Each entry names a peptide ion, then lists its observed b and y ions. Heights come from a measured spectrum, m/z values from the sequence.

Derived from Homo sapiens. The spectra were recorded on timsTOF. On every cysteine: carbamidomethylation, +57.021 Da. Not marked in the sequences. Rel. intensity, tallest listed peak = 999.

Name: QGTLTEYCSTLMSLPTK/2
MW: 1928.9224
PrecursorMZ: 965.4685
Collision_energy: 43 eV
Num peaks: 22
248.160 158 y2
287.135 113 b3
345.213 999 y3
400.219 232 b4
458.297 333 y4
501.267 87 b5
545.329 126 y5
630.309 210 b6
676.370 817 y6
789.454 91 y7
793.373 282 b7
890.502 201 y8
953.403 106 b8
977.534 197 y9
1040.435 74 b9
1137.564 274 y10
1141.483 130 b10
1300.628 70 y11
1429.670 98 y12
1530.718 125 y13
1585.724 72 b14
1643.802 103 y14

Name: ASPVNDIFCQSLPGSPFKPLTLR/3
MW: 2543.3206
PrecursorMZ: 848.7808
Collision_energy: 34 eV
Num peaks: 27
256.129 428 b3
355.198 470 b4
364.245 719 y6(2+)
469.241 571 b5
486.305 904 y8(2+)
584.267 297 b6
599.388 268 y5
606.859 999 y11(2+)
663.401 773 y12(2+)
697.352 208 b7
706.917 535 y13(2+)
770.946 327 y14(2+)
844.420 630 b8
850.961 387 y15(2+)
924.495 815 y16(2+)
971.604 220 y8
973.477 708 b18(2+)
981.037 630 y17(2+)
1004.451 309 b9
1038.551 345 y18(2+)
1095.572 761 y19(2+)
1115.657 220 y10
1129.070 458 b21(2+)
1132.509 399 b10
1145.107 434 y20(2+)
1193.633 232 y21(2+)
1212.710 220 y11

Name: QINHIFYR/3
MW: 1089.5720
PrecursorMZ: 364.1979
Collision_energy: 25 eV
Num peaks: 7
338.182 988 y2
368.200 763 y5(2+)
425.222 999 y6(2+)
485.251 902 y3
493.252 870 b4
598.335 902 y4
735.394 730 y5

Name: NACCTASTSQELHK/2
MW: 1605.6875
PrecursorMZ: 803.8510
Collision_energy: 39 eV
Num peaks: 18
284.172 444 y2
346.118 719 b3
397.256 603 y3
506.149 400 b4
526.298 222 y4
607.196 381 b5
654.357 159 y5
678.233 222 b6
741.389 999 y6
765.265 338 b7
842.437 420 y7
929.469 840 y8
953.345 222 b9
1000.506 526 y9
1081.404 188 b10
1101.553 343 y10
1261.584 179 y11
1323.530 280 b12

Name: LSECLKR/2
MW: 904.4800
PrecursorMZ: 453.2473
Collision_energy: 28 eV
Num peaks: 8
201.123 191 b2
303.214 191 y2
416.298 525 y3
490.197 125 b4
576.329 797 y4
705.371 999 y5
731.376 117 b6
792.403 959 y6

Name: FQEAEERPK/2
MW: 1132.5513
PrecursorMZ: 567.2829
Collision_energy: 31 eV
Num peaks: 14
244.166 80 y2
276.134 98 b2
400.267 93 y3
405.177 272 b3
476.214 76 b4
529.309 215 y4
605.257 58 b5
658.352 197 y5
729.389 615 y6
734.299 30 b6
858.432 999 y7
890.400 77 b7
986.490 101 y8
987.453 28 b8

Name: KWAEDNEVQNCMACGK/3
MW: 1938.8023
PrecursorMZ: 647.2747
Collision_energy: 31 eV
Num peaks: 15
315.182 967 b2
364.165 368 y3
372.669 999 b6(2+)
435.202 519 y4
437.190 951 b7(2+)
534.225 336 y9(2+)
550.754 967 b9(2+)
566.242 471 y5
630.288 503 b5
726.273 440 y6
744.331 639 b6
840.316 735 y7
873.374 799 b7
968.375 352 y8
972.442 280 b8

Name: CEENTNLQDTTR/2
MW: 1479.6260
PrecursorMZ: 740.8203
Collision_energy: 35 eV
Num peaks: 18
276.167 312 y2
290.081 282 b2
377.214 527 y3
419.123 568 b3
492.241 364 y4
533.166 364 b4
620.300 999 y5
634.214 67 b5
733.384 507 y6
748.257 280 b6
847.427 288 y7
861.341 154 b7
948.474 245 y8
1062.517 230 y9
1104.426 82 b9
1191.560 250 y10
1205.474 122 b10
1320.603 102 y11

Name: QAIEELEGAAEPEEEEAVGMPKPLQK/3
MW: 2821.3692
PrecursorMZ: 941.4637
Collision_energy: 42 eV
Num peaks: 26
442.230 436 b4
485.308 446 y4
499.297 401 y9(2+)
571.272 380 b5
684.356 776 b6
710.456 330 y6
813.399 177 b7
841.427 695 y15(2+)
841.496 740 y7
870.420 233 b8
898.518 411 y8
905.948 695 y16(2+)
941.457 533 b9
941.467 999 y17(2+)
976.985 542 y18(2+)
997.586 573 y9
1005.496 162 y19(2+)
1012.495 223 b10
1068.623 213 y10
1070.017 527 y20(2+)
1126.559 649 y21(2+)
1141.537 304 b11
1191.081 390 y22(2+)
1255.602 649 y23(2+)
1312.144 477 y24(2+)
1681.847 527 y15

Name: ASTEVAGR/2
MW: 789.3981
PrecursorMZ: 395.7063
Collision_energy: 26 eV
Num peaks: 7
303.178 999 y3
389.167 677 b4
402.246 346 y4
488.235 787 b5
531.289 606 y5
559.272 197 b6
616.294 621 b7

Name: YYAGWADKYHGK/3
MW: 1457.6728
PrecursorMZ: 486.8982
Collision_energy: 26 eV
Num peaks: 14
327.134 100 b2
341.193 127 y3
398.171 134 b3
409.711 146 y7(2+)
502.751 142 y8(2+)
504.257 179 y4
531.262 146 y9(2+)
566.780 999 y10(2+)
628.280 71 b10(2+)
632.352 134 y5
648.312 223 y11(2+)
747.378 49 y6
818.416 94 y7
1004.495 53 y8